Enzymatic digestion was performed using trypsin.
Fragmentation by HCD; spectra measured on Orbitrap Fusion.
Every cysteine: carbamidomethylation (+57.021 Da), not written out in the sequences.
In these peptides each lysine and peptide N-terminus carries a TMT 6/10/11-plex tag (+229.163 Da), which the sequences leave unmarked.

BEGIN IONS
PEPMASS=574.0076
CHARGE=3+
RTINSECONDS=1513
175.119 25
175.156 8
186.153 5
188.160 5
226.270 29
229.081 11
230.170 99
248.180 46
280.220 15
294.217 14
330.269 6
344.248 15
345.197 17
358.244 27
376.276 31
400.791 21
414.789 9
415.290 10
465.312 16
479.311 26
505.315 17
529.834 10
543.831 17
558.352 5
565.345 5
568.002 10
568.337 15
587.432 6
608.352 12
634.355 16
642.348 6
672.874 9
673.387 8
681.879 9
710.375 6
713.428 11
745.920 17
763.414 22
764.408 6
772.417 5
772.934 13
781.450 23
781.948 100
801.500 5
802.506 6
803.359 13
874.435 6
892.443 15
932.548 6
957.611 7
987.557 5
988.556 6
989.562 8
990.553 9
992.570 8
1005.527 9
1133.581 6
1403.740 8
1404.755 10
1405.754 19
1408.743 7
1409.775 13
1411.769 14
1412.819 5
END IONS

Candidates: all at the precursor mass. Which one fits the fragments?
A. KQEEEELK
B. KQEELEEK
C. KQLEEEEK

C: KQLEEEEK.

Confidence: 0.99
Identified fragments: 230.170 -> intact tag, 294.217 -> b1(2+), 358.244 -> b2(2+), 376.276 -> y1, 414.789 -> b3(2+), 479.311 -> b4(2+), 505.315 -> y2, 543.831 -> b5(2+), 568.002 -> precursor-18(3+), 568.337 -> precursor-17(3+), 587.432 -> b1, 608.352 -> b6(2+), 634.355 -> y3, 672.874 -> b7(2+), 874.435 -> y5-18, 892.443 -> y5, 957.611 -> b4, 1005.527 -> y6, 1133.581 -> y7